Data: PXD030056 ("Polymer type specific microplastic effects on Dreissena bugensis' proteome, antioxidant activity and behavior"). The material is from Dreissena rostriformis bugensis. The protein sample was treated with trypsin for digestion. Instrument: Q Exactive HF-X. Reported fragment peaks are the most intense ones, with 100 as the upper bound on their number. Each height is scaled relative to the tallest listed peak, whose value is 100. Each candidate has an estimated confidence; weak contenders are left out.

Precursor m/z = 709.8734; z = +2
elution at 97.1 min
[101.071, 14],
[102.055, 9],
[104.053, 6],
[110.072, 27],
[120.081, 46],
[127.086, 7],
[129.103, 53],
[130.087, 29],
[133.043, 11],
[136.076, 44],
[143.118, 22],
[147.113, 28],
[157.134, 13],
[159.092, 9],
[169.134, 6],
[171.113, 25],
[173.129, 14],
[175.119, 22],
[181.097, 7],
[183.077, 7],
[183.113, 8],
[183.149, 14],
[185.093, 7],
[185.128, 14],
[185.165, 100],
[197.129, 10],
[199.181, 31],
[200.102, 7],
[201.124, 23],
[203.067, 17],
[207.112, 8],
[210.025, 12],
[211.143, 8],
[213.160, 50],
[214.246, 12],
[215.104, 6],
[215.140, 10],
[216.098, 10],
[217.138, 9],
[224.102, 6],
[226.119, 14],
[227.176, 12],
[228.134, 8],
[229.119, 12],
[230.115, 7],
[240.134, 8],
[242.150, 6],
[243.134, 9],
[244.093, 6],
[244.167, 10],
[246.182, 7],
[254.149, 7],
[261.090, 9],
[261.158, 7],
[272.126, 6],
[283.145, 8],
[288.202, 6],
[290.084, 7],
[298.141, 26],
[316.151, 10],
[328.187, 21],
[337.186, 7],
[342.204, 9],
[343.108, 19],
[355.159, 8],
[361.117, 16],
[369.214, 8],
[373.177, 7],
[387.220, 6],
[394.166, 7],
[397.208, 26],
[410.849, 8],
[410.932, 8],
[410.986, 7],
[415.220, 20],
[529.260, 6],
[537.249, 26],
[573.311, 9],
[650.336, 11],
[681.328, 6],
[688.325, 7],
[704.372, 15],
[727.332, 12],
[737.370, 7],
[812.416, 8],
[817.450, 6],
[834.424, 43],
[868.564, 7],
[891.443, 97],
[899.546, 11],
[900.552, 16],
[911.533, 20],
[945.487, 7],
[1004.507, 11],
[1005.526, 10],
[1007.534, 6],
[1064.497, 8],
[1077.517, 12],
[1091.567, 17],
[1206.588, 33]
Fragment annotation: immonium M at 104.053 | y1-H2O at 129.103 | y1-NH3 at 130.087 | immonium C(cam) at 133.043 | y1 at 147.113 | a2 at 185.165 | b2 at 213.160 | y2 at 246.182 | internal DSI-H2O at 298.141 | internal DSI at 316.151 | b3 at 328.187 | b4-H2O at 397.208 | b4 at 415.220 | y4 at 537.249 | y5 at 650.336 | y6 at 737.370 | y7 at 834.424 | y8 at 891.443 | y10 at 1091.567 | y11 at 1206.588
Possible sequences:
- LVDSIGPSIC[Carbamidomethyl]MVK (confidence 99%)
Theoretical neutral mass: 1417.7309 Da | Precursor mass error: +0.9 ppm | Bonds covered: 10 of 12 | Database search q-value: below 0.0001 | Measured neutral mass: 1417.732 Da